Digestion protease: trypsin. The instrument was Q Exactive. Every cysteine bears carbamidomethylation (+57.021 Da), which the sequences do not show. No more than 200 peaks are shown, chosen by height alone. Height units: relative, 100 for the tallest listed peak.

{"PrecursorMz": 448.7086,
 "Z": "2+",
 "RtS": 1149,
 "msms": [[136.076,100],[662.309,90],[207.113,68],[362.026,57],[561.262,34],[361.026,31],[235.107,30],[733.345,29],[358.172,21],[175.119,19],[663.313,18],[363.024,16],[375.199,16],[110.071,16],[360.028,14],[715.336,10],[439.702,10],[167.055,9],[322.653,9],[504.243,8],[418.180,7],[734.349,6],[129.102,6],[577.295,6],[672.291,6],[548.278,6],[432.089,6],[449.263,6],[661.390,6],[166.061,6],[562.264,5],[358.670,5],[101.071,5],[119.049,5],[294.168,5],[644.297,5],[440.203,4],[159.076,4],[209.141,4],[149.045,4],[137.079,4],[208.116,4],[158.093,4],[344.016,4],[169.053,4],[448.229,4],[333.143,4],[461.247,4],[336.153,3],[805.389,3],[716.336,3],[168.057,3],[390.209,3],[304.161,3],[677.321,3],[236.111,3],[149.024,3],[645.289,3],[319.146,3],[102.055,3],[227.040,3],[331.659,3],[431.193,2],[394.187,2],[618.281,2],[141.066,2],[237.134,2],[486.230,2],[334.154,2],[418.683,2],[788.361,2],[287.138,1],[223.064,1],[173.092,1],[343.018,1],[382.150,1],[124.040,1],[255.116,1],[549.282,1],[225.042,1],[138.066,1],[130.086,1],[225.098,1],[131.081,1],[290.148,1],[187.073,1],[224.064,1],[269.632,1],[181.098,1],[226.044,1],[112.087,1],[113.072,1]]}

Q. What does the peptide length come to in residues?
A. A total of 8 residues.

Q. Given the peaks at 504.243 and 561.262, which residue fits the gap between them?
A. The gap equals 57.019 and corresponds to glycine (G), which has a residue mass of 57.021.

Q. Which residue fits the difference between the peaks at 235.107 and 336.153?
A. The spacing comes out at 101.046. That corresponds to threonine (T), residue mass 101.048.

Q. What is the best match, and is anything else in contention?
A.
1. YATGEAER (confident)

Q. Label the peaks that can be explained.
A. 102.06 = Imm-E, 112.09 = Imm-R-NH3, 131.08 = int TG-CO, 136.08 = Imm-Y, 137.08 = Imm-Y 13C, 141.07 = int TG-H2O, 158.09 = y1-NH3, 159.08 = int TG, 173.09 = int AT, 175.12 = y1, 187.07 = int GE, 207.11 = a2, 208.12 = a2 13C, 235.11 = b2, 236.11 = b2 13C, 287.14 = y2-NH3, 304.16 = y2, 322.65 = y6-H2O++, 331.66 = y6++, 336.15 = b3, 358.17 = y3-NH3, 375.20 = y3, 439.70 = precursor-H2O++, 440.20 = precursor-H2O++ 13C, 486.23 = y4-H2O, 504.24 = y4, 561.26 = y5, 562.26 = y5 13C, 644.30 = y6-H2O, 645.29 = y6-NH3, 662.31 = y6, 663.31 = y6 13C, 715.34 = y7-H2O, 716.34 = y7-H2O 13C, 733.35 = y7, 734.35 = y7 13C

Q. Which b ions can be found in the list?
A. b2 and b3.

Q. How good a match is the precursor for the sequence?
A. Computed m/z 448.7091, giving -1.0 ppm error.